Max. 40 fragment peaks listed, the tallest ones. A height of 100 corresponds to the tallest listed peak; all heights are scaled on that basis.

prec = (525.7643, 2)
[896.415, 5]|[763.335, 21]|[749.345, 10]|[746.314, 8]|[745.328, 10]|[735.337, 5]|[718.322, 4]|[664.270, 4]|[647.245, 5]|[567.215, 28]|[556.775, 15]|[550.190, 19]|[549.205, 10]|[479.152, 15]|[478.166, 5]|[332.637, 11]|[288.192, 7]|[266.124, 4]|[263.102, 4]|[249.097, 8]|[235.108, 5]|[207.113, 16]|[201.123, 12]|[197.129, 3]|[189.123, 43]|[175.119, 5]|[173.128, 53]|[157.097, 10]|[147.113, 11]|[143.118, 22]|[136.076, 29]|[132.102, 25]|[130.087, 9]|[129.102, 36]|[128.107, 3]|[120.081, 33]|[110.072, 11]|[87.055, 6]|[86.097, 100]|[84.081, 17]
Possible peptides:
1. QHDDAPVVGL (99%)
Mods: none
Chemical formula: C45H71N13O16
Monoisotopic mass: 1049.5142 Da
Mass error: -0.1 ppm
Explained intensity: 60%
Order not fixed by the main ion series: Q1-H2, D3-A5
Fragment annotation:
m/z 132.102: y1
m/z 189.123: y2
m/z 288.192: y3
m/z 266.124: b2
m/z 567.215: b5
m/z 664.270: b6
m/z 332.637: b6²⁺
m/z 763.335: b7
m/z 249.097: b2-NH3
m/z 478.166: b4-H2O
m/z 479.152: b4-NH3
m/z 549.205: b5-H2O
m/z 550.190: b5-NH3
m/z 647.245: b6-NH3
m/z 745.328: b7-H2O
m/z 746.314: b7-NH3
m/z 735.337: a7
m/z 129.102: int VG-CO
m/z 157.097: int VG
m/z 197.129: int PV
m/z 86.097: imm L/I
m/z 110.072: imm H

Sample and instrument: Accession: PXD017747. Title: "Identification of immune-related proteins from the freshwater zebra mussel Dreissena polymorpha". The analysed material came from Dreissena polymorpha. The proteins had been digested by trypsin. Data acquired on Q Exactive HF.